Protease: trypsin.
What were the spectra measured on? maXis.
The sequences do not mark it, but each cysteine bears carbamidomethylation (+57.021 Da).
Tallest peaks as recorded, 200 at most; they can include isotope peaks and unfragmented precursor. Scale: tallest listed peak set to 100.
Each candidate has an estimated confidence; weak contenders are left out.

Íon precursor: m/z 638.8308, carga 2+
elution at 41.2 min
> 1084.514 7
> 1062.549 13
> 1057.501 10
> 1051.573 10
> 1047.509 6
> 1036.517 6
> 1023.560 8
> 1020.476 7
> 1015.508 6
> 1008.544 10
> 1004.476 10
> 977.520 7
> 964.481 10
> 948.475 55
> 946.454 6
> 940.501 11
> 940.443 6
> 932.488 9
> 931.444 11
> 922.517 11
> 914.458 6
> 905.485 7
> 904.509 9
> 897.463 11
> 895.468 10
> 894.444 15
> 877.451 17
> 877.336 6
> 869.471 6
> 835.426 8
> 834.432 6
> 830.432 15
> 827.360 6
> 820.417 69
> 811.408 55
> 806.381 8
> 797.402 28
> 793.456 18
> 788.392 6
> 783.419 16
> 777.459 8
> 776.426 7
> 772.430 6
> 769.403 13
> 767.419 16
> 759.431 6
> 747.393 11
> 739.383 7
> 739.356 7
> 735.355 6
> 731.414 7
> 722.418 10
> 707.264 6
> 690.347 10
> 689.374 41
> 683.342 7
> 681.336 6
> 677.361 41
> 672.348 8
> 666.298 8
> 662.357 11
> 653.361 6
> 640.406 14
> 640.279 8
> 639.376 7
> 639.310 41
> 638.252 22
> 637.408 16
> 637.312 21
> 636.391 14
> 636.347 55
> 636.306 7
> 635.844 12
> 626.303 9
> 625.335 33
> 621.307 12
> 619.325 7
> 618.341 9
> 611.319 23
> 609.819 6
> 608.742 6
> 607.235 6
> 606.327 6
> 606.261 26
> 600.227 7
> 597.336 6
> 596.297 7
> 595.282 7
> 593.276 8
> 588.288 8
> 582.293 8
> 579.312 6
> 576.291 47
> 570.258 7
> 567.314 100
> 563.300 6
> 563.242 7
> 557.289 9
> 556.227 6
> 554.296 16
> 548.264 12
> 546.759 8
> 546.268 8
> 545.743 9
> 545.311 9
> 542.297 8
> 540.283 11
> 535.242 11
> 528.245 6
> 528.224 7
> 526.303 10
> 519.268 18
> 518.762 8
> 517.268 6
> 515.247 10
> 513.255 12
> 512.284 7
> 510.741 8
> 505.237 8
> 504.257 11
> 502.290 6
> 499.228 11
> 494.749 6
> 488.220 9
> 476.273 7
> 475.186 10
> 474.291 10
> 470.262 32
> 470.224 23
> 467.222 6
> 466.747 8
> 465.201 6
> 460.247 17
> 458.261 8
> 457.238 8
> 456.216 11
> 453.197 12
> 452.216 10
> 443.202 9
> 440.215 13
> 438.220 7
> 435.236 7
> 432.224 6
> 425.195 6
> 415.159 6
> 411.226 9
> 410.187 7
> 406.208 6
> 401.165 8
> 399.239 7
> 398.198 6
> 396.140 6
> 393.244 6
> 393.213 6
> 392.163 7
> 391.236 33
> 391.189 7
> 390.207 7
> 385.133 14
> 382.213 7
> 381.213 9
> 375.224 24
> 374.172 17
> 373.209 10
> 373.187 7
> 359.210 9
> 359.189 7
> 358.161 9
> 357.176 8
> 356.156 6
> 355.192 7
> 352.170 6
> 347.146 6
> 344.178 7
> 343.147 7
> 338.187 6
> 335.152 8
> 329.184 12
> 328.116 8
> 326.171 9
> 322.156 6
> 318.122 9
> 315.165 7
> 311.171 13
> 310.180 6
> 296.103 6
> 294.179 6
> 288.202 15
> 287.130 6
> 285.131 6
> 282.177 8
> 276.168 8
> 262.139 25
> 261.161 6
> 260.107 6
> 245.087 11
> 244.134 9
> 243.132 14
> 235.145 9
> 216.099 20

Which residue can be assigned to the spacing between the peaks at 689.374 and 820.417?
Measured gap 131.043 versus residue mass 131.040: a match to methionine (M).

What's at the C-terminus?
Arginine, symbol R.

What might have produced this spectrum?
- TNIQMIGALCR (confidence 0.99)

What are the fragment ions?
b2	216.099
b3-18	311.171
y2-17	318.122
b3	329.184
y2	335.152
b4-17	440.215
b4	457.238
y4	519.268
y5	576.291
b5	588.288
y6-17	672.348
b6-18	683.342
y6	689.374
b8-18	811.408
y7	820.417
y8-17	931.444
y8	948.475
b10-18	1084.514
Probably mixed in: GPDDLPIPPPEK [z=2] - y3 373.209, b4 385.133, y4 470.262, y5 567.314